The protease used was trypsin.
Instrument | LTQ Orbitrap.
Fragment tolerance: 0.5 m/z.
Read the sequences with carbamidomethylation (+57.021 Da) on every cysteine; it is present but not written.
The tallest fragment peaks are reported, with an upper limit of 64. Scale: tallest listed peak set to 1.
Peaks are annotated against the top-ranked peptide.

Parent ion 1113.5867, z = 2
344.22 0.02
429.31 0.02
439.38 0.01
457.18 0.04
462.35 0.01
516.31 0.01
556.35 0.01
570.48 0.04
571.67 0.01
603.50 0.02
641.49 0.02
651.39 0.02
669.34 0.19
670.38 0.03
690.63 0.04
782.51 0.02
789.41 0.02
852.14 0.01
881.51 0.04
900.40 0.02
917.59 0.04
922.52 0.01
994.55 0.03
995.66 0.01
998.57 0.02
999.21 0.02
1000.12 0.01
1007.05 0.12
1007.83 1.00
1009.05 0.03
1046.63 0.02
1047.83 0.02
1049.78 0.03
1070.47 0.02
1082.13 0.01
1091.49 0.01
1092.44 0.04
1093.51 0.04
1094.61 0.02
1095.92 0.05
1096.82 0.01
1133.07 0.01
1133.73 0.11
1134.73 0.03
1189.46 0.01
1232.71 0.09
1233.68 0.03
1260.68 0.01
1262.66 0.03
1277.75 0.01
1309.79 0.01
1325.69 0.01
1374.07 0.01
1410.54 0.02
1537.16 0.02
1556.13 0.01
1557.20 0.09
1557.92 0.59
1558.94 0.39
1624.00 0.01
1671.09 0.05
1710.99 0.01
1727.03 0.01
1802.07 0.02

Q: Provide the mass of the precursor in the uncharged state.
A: 2225.159 Da = 2 × (m/z − 1.00728).

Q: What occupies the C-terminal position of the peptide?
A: Lysine (K)

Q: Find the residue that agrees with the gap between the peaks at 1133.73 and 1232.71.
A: Here the gap is 98.98, a match for valine (V) with its residue mass of 99.07.

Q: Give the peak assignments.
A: [(669.34, "b6"), (670.38, "b6 isotope"), (690.63, "y6"), (789.41, "y7"), (917.59, "y8"), (994.55, "b9"), (995.66, "b9 isotope"), (998.57, "y18-H2O²⁺"), (1007.83, "y18²⁺"), (1046.63, "y9"), (1093.51, "b10"), (1094.61, "b10 isotope"), (1133.73, "y10"), (1134.73, "y10 isotope"), (1232.71, "y11"), (1233.68, "y11 isotope"), (1309.79, "b12"), (1557.92, "y14"), (1558.94, "y14 isotope"), (1671.09, "y15"), (1802.07, "y16")]

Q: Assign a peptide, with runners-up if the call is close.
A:
  LVPDMIPEVVSEQVSSYLSK[Label:13C(6)]	very high, 99%

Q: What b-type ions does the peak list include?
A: b6, b9, b10 and b12.

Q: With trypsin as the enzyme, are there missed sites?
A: None present.